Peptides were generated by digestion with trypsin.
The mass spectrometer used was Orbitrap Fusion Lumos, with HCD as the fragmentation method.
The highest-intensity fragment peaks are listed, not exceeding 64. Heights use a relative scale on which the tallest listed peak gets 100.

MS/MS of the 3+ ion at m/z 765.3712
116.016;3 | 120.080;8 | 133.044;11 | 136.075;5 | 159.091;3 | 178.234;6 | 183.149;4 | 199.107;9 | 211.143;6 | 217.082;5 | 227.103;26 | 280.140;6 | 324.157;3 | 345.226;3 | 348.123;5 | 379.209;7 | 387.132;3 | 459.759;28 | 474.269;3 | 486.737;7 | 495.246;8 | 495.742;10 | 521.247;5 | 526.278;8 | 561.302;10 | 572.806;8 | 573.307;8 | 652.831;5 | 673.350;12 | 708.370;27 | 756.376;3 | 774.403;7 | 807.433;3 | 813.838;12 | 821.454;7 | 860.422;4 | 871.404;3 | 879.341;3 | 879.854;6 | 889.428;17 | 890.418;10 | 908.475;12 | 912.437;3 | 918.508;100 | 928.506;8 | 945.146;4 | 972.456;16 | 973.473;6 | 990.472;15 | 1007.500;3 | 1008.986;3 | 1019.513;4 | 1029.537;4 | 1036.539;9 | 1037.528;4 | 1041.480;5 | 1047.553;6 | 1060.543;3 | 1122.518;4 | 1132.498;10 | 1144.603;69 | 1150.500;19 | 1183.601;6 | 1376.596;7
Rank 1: AAHVFFTDTC[+57.0215]PEPLFSELGR, 99%
Calculated mass: 2293.0838 Da
Precursor error: +3.5 ppm
Matched intensity: 76%
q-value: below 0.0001
Precursor neutral mass: 2293.092 Da
Residues whose order the peaks leave open: A1-H3, L18-R20
Assignments:
ion	m/z
y8	918.508
y10	1144.603
y8 2+	459.759
y6	708.370
PE internal	227.103
b10	1150.500
b8	889.428
b9-H2O	972.456
b9	990.472
b6	673.350
imm C(cam)	133.044
y5	561.302
b9 2+	495.742
b10-H2O	1132.498
PE-CO internal	199.107
y10 2+ M+1	573.307
b5	526.278
imm F	120.080
y10 2+	572.806
b4	379.209
b9-H2O 2+	486.737
y7	821.454
b12	1376.596
b7	774.403
b3	280.140
y9	1047.553
PL internal	211.143
TD internal	217.082
PL-CO internal	183.149
y9-H2O	1029.537
y3	345.226
b7-H2O	756.376
b8-H2O	871.404
C[+57.0215]PE internal	387.132
PEP internal	324.157
y4	474.269